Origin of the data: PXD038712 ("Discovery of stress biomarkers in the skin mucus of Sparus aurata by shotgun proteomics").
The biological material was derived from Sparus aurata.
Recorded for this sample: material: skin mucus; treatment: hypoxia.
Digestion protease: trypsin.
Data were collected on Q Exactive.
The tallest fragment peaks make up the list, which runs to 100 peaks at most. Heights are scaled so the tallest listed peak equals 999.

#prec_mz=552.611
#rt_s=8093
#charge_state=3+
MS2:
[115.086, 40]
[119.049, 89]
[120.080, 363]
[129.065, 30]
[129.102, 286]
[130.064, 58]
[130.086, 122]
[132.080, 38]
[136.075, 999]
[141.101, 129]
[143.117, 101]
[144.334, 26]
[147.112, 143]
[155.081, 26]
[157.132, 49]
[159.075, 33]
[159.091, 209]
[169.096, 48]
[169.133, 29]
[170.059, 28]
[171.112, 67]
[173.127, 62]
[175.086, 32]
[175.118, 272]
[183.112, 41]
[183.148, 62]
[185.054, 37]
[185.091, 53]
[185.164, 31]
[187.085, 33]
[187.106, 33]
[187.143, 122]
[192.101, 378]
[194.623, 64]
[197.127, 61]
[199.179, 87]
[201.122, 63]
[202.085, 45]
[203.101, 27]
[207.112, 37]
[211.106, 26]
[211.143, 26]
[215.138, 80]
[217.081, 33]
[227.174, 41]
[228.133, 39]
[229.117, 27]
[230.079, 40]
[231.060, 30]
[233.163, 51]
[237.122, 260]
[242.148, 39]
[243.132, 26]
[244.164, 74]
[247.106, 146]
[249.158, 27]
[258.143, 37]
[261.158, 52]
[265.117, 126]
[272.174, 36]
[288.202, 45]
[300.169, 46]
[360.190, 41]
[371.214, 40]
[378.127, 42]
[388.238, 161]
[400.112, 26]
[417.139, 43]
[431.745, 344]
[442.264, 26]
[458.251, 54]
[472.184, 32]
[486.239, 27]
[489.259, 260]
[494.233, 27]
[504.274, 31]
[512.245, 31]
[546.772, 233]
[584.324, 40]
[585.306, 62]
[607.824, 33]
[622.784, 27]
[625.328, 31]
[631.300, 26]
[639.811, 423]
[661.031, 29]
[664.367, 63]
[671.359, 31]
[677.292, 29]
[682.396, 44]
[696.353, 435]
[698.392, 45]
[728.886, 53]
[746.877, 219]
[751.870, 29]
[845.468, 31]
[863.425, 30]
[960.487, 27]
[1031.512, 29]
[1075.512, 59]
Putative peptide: YTLWDDFLVDGRR
P(correct): 99%
Formula: C76H110N20O22; Calculated mass: 1654.8104 Da; From protein: E1 ubiquitin-activating enzyme (uba7, A0A671XK77); Neutral mass: 1654.811 Da; Order not fixed by the main ion series: F7-D10, G11-R12
Assignments:
m/z 120.080: Imm-F
m/z 136.075: Imm-Y
m/z 159.091: Imm-W
m/z 175.118: y1
m/z 187.143: internal TL-CO
m/z 194.623: y3^2
m/z 197.127: internal TL-H2O
m/z 215.138: internal TL
m/z 231.060: internal DD
m/z 233.163: internal FL-CO
m/z 237.122: a2
m/z 243.132: y4-H2O^2
m/z 247.106: b2-H2O
m/z 261.158: internal FL
m/z 265.117: b2
m/z 272.174: internal LW-CO
m/z 300.169: internal LW
m/z 360.190: b3-H2O
m/z 371.214: y3-NH3
m/z 378.127: internal DDF
m/z 388.238: y3
m/z 417.139: internal WDD
m/z 431.745: y7^2
m/z 486.239: y4-NH3
m/z 489.259: y8^2
m/z 546.772: y9^2
m/z 584.324: y5-H2O
m/z 585.306: y5-NH3
m/z 631.300: y10-NH3^2
m/z 639.811: y10^2
m/z 696.353: y11^2
m/z 698.392: y6-NH3
m/z 746.877: y12^2
m/z 960.487: y8-NH3
m/z 1075.512: y9-NH3